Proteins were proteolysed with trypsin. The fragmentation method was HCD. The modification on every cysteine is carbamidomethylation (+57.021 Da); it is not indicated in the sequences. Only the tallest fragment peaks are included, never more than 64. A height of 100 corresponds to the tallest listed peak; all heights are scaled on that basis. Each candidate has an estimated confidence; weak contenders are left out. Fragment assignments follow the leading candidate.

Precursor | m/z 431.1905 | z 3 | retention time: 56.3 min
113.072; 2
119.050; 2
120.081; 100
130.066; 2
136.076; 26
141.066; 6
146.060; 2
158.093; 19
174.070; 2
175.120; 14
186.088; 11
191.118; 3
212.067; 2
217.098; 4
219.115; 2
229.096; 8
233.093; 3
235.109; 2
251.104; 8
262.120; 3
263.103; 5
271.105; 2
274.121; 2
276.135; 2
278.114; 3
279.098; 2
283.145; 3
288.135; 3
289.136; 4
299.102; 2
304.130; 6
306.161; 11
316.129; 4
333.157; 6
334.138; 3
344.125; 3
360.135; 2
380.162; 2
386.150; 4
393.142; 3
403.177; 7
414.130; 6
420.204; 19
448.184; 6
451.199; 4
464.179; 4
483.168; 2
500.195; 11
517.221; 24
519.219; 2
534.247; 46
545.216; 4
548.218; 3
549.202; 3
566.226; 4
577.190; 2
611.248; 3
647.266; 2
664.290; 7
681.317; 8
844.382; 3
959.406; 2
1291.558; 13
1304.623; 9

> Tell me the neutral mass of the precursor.
1290.550 Da, from (m/z − 1.00728) × 3.

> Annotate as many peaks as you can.
175.120 -> y1, 306.161 -> y2, 420.204 -> y3, 534.247 -> y4, 681.317 -> y5, 844.382 -> y6, 959.406 -> y7, 186.088 -> b2, 333.157 -> b3, 448.184 -> b4, 611.248 -> b5, 289.136 -> y2-17, 403.177 -> y3-17, 517.221 -> y4-17, 664.290 -> y5-17, 316.129 -> b3-17, 158.093 -> a2, 1291.558 -> p, 191.118 -> internal-AF-28, 219.115 -> internal-AF, 229.096 -> internal-NN, 235.109 -> internal-FD-28, 251.104 -> internal-DY-28, 262.120 -> internal-FN, 263.103 -> internal-FD, 279.098 -> internal-DY, 360.135 -> internal-NNM, 120.081 -> imm. F, 136.076 -> imm. Y

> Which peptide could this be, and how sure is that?
NAFDYFNNMR [0.99]